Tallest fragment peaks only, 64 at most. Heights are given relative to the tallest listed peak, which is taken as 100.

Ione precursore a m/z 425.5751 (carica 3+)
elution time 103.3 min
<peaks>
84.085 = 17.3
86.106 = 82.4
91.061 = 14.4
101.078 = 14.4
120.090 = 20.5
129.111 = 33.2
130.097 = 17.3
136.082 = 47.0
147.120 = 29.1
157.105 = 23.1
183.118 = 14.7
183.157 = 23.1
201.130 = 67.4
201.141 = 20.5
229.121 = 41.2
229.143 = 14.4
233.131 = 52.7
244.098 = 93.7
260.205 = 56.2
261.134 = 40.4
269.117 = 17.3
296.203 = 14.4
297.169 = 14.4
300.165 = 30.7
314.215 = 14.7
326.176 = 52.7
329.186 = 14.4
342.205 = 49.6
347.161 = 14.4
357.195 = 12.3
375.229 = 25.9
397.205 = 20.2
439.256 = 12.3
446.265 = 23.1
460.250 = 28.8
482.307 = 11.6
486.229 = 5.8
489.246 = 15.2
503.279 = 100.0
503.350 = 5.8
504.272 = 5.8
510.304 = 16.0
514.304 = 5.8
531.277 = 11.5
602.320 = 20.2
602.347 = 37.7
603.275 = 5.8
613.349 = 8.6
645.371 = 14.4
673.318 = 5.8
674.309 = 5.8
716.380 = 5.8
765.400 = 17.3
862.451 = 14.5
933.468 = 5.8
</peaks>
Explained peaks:
260.205 y2
375.229 y3
446.265 y4
503.279 y5
602.347 y6
765.400 y7
862.451 y8
933.468 y9
229.121 b2
342.205 b3
510.304 b5
201.130 a2
314.215 a3
482.307 a5
244.098 GAD internal
397.205 DLAP internal
603.275 PYVGAD internal
Interpretation: IDLAPYVGADLK (0.99)
Mods: none
Intensity explained: 43%
Bonds covered: 9 of 11
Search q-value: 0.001
From protein: Urease accessory protein UreG (ureG, Q09066)
Organism: Helicobacter pylori
Stretches of unproven order: I1-D2, L11-K12

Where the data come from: Sample conditions: organism: Helicobacter pylori. Cleavage enzyme: trypsin.